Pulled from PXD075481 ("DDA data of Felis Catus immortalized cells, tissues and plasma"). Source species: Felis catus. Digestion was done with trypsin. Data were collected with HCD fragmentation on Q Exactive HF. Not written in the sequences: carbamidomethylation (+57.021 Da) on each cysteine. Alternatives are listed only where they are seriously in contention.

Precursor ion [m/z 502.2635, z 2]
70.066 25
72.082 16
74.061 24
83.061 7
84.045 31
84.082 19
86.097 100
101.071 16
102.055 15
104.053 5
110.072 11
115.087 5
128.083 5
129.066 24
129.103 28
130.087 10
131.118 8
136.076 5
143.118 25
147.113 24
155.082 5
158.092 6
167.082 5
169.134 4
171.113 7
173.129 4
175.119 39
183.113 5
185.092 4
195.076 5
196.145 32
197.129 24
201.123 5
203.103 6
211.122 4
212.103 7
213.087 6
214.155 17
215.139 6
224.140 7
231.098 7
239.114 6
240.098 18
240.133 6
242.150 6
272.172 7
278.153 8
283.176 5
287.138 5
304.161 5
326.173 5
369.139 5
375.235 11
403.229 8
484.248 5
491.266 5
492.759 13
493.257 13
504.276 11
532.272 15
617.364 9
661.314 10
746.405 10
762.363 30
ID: QITEEVER
Match confidence: firm
Modified residues: none
Formula: C41H70N12O17
Error: +14.2 ppm
Bond coverage: 6 of 7
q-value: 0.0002
Taxon: Felis catus
Stretches of unproven order: Q1-I2
Assignments: Imm-V = 72.082, Imm-T = 74.061, Imm-E-H2O = 84.045, Imm-L/I = 86.097, a1 = 101.071, Imm-E = 102.055, y1-NH3 = 158.092, y1 = 175.119, a2 = 214.155, b2-H2O = 224.140, b2 = 242.150, y2-NH3 = 287.138, y2 = 304.161, b3-NH3 = 326.173, y3 = 403.229, y4 = 532.272, y5 = 661.314, y6 = 762.363